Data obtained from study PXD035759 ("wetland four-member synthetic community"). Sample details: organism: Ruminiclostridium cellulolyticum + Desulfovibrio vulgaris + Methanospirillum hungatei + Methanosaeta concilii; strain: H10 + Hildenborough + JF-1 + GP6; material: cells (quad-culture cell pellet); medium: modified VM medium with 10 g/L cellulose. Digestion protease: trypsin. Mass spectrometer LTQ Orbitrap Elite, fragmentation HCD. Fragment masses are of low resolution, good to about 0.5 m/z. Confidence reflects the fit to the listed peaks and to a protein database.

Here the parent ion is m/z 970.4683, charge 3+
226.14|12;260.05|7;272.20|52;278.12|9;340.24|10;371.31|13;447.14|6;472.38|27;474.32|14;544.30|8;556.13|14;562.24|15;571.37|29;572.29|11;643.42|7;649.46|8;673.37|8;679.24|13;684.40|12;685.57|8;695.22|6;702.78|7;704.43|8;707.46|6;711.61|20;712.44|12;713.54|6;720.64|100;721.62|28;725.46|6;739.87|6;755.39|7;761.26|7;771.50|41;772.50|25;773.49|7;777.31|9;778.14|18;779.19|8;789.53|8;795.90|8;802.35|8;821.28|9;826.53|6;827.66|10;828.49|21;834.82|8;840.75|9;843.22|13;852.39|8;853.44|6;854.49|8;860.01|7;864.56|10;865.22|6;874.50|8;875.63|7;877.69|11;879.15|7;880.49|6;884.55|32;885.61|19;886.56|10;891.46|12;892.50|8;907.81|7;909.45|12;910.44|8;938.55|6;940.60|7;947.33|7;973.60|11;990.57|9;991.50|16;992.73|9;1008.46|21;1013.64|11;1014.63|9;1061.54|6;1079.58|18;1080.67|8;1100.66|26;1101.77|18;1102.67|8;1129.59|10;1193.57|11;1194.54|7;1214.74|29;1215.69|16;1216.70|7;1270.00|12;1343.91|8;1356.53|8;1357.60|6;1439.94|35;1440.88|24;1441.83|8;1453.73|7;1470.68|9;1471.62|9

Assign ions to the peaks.
272.20 -> y2; 371.31 -> y3; 472.38 -> y4; 571.37 -> y5; 684.40 -> y6; 771.50 -> y7; 884.55 -> y8; 1013.64 -> y9; 1100.66 -> y10; 1214.74 -> y11; 1439.94 -> y13; 720.64 -> y13^2+; 777.31 -> y14^2+; 447.14 -> b5; 562.24 -> b6; 909.45 -> b9; 1008.46 -> b10; 1079.58 -> b11; 1193.57 -> b12; 1356.53 -> b13; 1470.68 -> b14; 1270.00 -> b24^2+; 711.61 -> y13-H2O^2+; 544.30 -> b6-H2O; 891.46 -> b9-H2O; 572.29 -> y5 M+1; 772.50 -> y7 M+1; 885.61 -> y8 M+1; 892.50 -> b9-H2O M+1; 910.44 -> b9 M+1; 1080.67 -> b11 M+1; 1101.77 -> y10 M+1; 1194.54 -> b12 M+1; 1215.69 -> y11 M+1; 1357.60 -> b13 M+1; 1440.88 -> y13 M+1; 1471.62 -> b14 M+1

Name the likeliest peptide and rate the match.
SSGNTDSM(ox)LVANYNPQNSEISIVTVPR (confident, 99%)

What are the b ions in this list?
b5, b6, b9, b10, b11, b12, b13, b14 and b24.

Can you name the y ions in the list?
y2, y3, y4, y5, y6, y7, y8, y9, y10, y11, y13 and y14.

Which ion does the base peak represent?
Assignment for m/z 720.64: y13^2+, i.e. the last 13 residues (PQNSEISIVTVPR), charge 2+.